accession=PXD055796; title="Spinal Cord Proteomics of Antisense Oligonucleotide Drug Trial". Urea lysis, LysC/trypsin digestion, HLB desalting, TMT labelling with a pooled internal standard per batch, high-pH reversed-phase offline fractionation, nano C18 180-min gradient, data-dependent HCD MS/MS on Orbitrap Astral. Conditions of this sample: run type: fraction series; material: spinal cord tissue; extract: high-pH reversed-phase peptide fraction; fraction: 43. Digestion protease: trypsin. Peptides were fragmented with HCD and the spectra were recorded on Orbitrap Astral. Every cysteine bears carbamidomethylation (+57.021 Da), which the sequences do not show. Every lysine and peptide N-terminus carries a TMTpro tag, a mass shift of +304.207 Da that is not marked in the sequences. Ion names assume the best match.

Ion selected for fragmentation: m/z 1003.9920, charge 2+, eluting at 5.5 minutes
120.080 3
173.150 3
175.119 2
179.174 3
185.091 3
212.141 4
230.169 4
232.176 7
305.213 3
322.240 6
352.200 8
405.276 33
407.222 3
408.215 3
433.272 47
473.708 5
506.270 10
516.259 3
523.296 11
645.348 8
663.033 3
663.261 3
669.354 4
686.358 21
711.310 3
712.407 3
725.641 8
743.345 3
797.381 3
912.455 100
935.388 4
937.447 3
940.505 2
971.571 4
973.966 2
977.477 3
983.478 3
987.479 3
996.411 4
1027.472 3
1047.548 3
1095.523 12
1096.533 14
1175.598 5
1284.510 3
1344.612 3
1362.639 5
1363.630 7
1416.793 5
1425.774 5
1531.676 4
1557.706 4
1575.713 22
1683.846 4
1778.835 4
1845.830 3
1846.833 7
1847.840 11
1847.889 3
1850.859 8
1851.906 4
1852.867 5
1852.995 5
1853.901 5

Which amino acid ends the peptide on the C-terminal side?
The residue is arginine (R).

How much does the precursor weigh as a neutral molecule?
The expression (m/z − 1.00728) × 2 evaluates to 2005.969 Da.

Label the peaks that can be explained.
y1 +R = 175.119; y5 = 523.296; y6 +Y = 686.358; y8 +PE = 912.455; y9 +D = 1027.472; y12 +STF = 1362.639; b1 +Q = 433.272; b3 +PD = 645.348; b7 = 1095.523; y3-NH3 = 352.200; y5-NH3 = 506.270; y7-H2O = 797.381; y12-H2O = 1344.612; a1 = 405.276; int PDSTFD = 663.261; imm F = 120.080; cleaved tag = 305.213; b7 iso1 = 1096.533

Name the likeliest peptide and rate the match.
QPDSTFDPEYPGPPR (0.99)